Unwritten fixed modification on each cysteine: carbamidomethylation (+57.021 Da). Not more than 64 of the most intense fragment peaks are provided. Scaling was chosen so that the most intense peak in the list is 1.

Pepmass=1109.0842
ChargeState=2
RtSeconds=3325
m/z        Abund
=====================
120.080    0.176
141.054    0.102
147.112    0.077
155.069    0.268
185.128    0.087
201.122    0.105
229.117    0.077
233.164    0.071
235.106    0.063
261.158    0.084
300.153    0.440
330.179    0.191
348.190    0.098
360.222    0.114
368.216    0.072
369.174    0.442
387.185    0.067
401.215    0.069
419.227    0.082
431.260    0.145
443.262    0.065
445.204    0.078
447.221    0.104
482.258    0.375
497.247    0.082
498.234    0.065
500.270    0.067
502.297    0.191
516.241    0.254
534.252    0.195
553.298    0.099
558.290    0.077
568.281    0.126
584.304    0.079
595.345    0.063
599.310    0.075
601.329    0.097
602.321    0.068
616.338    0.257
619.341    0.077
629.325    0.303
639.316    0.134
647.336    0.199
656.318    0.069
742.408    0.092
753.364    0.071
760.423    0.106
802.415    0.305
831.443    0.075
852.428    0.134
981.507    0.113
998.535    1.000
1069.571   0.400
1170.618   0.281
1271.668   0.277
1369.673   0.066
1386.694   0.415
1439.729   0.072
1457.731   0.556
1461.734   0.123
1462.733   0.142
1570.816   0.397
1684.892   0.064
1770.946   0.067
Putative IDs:
#1 ADLFSILADTTAPVWNAANVK (confidence 99%)
Modifications: none; Calculated monoisotopic mass: 2216.1477 Da; Explained intensity: 72%; Precursor neutral mass: 2216.154 Da; Specificity: one end was not made by the enzyme; Residues whose order the peaks leave open: A1-L3, P13-V14, N19-V20
What each peak is: 120.080 imm. F | 147.112 y1+ | 185.128 internal LA | 201.122 internal SI | 229.117 internal DL | 233.164 internal LF-CO | 235.106 internal FS | 261.158 internal LF | 300.153 b3+ | 330.179 internal LFS-H2O | 348.190 internal LFS | 360.222 y3+ | 419.227 a4+ | 431.260 y4+ | 447.221 b4+ | 497.247 internal PVWN | 502.297 y5+ | 516.241 b5-H2O+ | 534.252 b5+ | 568.281 internal PVWNA | 599.310 y6-NH3+ | 616.338 y6+ | 619.341 a6+ | 629.325 b6-H2O+ | 647.336 b6+ | 742.408 b7-H2O+ | 760.423 b7+ | 802.415 y7+ | 981.507 y9-NH3+ | 998.535 y9+ | 1069.571 y10+ | 1170.618 y11+ | 1271.668 y12+ | 1369.673 y13-NH3+ | 1386.694 y13+ | 1439.729 y14-H2O+ | 1457.731 y14+ | 1570.816 y15+

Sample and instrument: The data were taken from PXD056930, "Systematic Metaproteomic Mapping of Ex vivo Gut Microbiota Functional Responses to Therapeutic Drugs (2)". Sample details: organism: human gut metagenome; material: feces (ex vivo cultured gut microbiota). Digestion was done with trypsin. Spectra were recorded on Orbitrap Exploris 480 using HCD fragmentation.